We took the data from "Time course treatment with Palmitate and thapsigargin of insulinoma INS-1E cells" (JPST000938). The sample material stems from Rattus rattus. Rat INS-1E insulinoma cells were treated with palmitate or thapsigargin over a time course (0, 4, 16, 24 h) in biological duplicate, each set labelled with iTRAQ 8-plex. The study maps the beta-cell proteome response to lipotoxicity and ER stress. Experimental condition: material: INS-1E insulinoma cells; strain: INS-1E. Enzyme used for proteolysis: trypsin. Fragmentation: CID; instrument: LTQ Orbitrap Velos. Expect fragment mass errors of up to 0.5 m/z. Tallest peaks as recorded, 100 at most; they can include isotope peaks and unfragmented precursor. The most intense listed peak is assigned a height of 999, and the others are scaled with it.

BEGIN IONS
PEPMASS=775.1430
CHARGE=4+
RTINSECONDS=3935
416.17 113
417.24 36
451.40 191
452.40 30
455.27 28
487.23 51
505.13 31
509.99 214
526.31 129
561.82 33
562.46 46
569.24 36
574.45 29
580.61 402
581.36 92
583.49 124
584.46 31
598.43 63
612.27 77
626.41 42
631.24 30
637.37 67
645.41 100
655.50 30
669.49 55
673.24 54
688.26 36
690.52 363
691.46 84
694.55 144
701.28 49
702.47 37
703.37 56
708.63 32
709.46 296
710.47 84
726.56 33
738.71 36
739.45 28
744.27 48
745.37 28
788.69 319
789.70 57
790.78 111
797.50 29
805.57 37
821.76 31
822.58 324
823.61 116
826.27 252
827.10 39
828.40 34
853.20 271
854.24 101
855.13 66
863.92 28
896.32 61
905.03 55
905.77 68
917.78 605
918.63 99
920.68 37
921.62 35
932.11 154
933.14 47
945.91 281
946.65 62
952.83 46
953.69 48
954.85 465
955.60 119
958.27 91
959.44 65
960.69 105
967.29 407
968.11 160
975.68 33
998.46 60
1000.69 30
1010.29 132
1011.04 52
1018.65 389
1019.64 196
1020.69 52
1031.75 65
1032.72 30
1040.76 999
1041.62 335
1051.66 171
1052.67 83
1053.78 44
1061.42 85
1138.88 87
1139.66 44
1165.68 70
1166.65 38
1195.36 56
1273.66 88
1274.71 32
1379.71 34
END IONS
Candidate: (itraq8)-VW(diox)AHYEEQPVEEVM(ox)PVLEEK(itraq8) - 0.80
Observed mass: 3096.543 Da
Fragment assignments: b14^2 = 1040.76, b12^2 = 917.78, b13^2 = 967.29, y2 = 580.61, y6 = 1018.65, b8^2 = 690.52, y4 = 822.58, b10^2 = 788.69, y3 = 709.46, b11^2 = 853.20, y18^3 = 826.27, y6^2 = 509.99, y6 isotope = 1019.64, y1 = 451.40, y7^2 = 583.49, y4 isotope = 823.61, b13-18^2 = 958.27, b16^2 = 1138.88, y3 isotope = 710.47, y7 = 1165.68, y2-18 = 562.46, y7 isotope = 1166.65, y4-17 = 805.57, b8 = 1379.71, y1 isotope = 452.40, y6-18 = 1000.69